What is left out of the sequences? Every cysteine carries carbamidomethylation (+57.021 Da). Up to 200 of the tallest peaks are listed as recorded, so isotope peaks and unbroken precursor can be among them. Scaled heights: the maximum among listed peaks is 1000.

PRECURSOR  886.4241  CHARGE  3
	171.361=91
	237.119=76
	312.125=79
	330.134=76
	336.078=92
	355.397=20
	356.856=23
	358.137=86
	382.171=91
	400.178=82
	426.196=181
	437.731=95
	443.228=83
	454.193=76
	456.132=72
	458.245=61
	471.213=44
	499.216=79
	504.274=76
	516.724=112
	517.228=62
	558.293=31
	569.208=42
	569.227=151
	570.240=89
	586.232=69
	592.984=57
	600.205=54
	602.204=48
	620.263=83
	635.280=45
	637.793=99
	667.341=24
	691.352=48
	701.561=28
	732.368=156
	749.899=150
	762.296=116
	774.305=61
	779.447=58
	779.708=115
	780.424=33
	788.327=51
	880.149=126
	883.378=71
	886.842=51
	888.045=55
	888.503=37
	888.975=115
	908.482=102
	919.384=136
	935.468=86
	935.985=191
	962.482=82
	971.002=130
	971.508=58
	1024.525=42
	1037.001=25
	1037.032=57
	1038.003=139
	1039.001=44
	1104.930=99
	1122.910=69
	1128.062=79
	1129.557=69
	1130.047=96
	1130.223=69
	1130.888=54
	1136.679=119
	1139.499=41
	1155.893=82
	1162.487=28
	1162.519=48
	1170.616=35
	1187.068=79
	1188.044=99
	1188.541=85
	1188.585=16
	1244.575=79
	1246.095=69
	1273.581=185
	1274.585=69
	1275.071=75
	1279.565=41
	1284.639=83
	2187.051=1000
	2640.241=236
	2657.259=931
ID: LGDNADMAMIELVDFNELYNGGKK
Confidence: probable, 90%
Close rivals: none in contention
Mods: none
Molecular formula: C115H181N29O39S2
Mass error: -0.3 ppm
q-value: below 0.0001
Protein: Large ribosomal subunit protein bL17 (rplQ, A5FN14)
Protein positions: 104-127
Neutral mass: 2656.250 Da
Assignments: y19 = 2187.051, precursor = 2657.259, b6-17 = 569.227, b9 = 919.384, y17^2 = 971.002, y8 = 908.482, b4-18 = 382.171, int. GDNA = 358.137, y16^2 = 935.468, a5 = 443.228, y11 = 1284.639, b4 = 400.178, y17-17^2 = 962.482, b5-17 = 454.193, y20^2 = 1129.557, y7 = 779.447, y17^2 iso1 = 971.508, b8 = 788.327, b5 = 471.213

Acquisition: Sample from Flavobacterium johnsoniae. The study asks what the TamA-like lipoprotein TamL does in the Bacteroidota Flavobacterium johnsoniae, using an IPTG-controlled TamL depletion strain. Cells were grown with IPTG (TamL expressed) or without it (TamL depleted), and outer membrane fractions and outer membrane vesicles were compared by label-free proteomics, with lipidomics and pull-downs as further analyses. Conditions of this sample: medium: CYE medium. Digest: trypsin. Acquisition was done on timsTOF Pro.